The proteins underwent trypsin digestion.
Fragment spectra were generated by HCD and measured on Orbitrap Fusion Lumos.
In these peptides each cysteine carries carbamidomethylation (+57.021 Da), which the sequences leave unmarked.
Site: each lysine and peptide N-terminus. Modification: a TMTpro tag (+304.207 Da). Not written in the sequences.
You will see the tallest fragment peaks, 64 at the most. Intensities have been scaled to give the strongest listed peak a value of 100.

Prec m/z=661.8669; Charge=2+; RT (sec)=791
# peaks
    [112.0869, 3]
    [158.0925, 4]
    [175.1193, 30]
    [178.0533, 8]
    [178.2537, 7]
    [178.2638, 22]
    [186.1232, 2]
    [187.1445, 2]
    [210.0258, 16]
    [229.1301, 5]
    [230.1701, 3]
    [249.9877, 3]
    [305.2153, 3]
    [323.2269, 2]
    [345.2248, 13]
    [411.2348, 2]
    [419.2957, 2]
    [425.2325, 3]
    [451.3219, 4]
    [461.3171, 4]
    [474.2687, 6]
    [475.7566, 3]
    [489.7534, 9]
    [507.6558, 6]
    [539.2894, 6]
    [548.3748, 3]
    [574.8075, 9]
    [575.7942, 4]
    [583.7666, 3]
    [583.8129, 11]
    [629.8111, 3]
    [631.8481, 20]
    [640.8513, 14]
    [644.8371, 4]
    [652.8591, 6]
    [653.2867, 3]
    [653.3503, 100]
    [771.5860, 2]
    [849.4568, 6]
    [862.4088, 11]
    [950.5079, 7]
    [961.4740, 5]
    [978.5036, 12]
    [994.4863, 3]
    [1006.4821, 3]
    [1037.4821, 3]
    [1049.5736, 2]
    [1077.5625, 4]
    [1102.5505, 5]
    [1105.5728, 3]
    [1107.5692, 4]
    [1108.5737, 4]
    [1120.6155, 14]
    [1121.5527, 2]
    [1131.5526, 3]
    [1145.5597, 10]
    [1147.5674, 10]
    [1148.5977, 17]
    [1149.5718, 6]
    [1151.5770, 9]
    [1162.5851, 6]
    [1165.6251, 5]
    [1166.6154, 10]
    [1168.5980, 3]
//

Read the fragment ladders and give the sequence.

Neutral precursor mass: 1321.719 Da, from m/z 661.8669 at charge 2+.

Reading from the C-terminal end, the y series starts at water plus a proton (19.018):
y1 175.1193: +156.1015 = R
y3 345.2248: +170.1055 = a gap (could be A + V, or G + L/I, in either order)
y4 474.2687: +129.0439 = E
y? 862.4088: +388.1401 = an unresolved gap
Gap from the last y ion to MH+: 460.32 = R with the terminal +304.21

b series, N-terminal end first, starting from the mass of a proton (1.007):
b1 461.3171: +460.3098 = R with the terminal +304.21
b? 849.4568: +388.1397 = an unresolved gap
b? 978.5036: +129.0468 = E
b? 1077.5625: +99.0589 = V
b? 1148.5977: +71.0352 = A
Difference between MH+ less water and the last b ion: 156.12 = R

These steps get as far as R<388.1397>EVAR, leaving the gaps open.

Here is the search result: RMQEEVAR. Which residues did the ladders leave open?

388.1397 Da is MQE, whose residues add up to 388.142.
The peptide's calculated mass is 1321.710 Da.

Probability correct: 90%
Fragment assignments:
mz,ion
112.0869,imm. R-17
158.0925,y1-17
175.1193,y1
229.1301,y2-17
305.2153,whole tag
345.2248,y3
425.2325,b4(2+)
461.3171,b1
474.2687,y4
489.7534,b5(2+)
539.2894,b6(2+)
574.8075,b7(2+)
652.8591,prec-18(2+)
653.3503,prec-17(2+)
849.4568,b4
862.4088,y7
950.5079,a5
961.4740,b5-17
978.5036,b5
1049.5736,a6
1077.5625,b6
1120.6155,a7
1148.5977,b7